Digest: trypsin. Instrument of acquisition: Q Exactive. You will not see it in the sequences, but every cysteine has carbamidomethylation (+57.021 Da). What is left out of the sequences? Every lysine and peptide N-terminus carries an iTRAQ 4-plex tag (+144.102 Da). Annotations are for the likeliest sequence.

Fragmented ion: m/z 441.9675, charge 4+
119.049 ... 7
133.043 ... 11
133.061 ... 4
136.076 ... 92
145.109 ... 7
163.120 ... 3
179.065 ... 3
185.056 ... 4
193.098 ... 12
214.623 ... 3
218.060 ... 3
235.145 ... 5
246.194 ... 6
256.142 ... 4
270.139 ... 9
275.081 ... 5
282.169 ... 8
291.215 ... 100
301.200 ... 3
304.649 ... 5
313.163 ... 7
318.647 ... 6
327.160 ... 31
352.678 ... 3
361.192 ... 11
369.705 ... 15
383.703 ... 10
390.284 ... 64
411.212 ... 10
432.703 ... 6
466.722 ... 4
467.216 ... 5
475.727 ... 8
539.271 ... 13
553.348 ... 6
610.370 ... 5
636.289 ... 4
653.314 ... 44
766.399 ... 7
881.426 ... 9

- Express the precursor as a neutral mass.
  The expression (m/z − 1.00728) × 4 evaluates to 1763.841 Da.

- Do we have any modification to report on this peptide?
  No.

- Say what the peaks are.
  y1 +K 291.215
y2 +V 390.284
y3 +Y 553.348
y4 +G 610.370
b1 +H 282.169
b2 +E 411.212
b3 +Q 539.271
b3++ 270.139
b4 +N 653.314
b4++ 327.160
b5 +I 766.399
b5++ 383.703
b6 +D 881.426
b4-NH3 636.289
b4-NH3++ 318.647
b6-NH3++ 432.703
internal CG 218.060
internal CGG 275.081
immonium C(cam) 133.043
immonium Y 136.076
whole tag 145.109

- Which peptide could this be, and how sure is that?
  HEQNIDCGGGYVK [almost certain]

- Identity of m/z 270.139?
  Identity of m/z 270.139: b3++ - the first 3 residues (HEQ), charge 2+.

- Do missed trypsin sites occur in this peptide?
  No missed sites.

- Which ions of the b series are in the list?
  b1, b2, b3, b4, b5 and b6.